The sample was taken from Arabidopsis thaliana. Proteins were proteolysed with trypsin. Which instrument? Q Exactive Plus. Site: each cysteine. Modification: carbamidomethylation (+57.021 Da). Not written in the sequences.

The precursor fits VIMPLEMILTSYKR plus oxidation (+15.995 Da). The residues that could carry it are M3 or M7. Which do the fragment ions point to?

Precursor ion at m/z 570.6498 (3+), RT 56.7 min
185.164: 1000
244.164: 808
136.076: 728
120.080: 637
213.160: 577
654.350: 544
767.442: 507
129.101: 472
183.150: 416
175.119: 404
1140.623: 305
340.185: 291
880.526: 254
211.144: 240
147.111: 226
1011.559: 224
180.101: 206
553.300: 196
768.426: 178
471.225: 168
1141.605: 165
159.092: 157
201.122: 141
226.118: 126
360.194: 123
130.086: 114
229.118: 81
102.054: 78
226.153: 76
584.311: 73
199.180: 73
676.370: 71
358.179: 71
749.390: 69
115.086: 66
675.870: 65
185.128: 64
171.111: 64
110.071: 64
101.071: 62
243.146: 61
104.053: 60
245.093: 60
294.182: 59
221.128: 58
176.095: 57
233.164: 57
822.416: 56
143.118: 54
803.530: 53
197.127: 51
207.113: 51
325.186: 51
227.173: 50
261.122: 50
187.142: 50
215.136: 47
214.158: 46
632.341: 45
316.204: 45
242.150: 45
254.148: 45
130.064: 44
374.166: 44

VIM[Oxidation]PLEMILTSYKR, modified at M3. Putting the modification on M3 matches b3 at 360.194, y8 at 1011.559 and y9 at 1140.623; putting it on M7 does not.

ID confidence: confident
Ion assignments: a2 = 185.164, Imm-Y = 136.076, b2 = 213.160, y5 = 654.350, y6 = 767.442, internal PL-CO = 183.150, y1 = 175.119, y9 = 1140.623, internal PLE = 340.185, y7 = 880.526, internal PL = 211.144, y8 = 1011.559, y4 = 553.300, b13++ = 768.426, internal PLEM = 471.225, b3 = 360.194, Imm-E = 102.054, internal PLEMI = 584.311, internal IL-CO = 199.180, y11++ 13C = 676.370, internal IM[Oxidation]P = 358.179, y12++ = 749.390, y11++ = 675.870, Imm-M = 104.053, internal M[Oxidation]P = 245.093, internal LT-H2O = 197.127, internal IL = 227.173, internal LT-CO = 187.142, internal LT = 215.136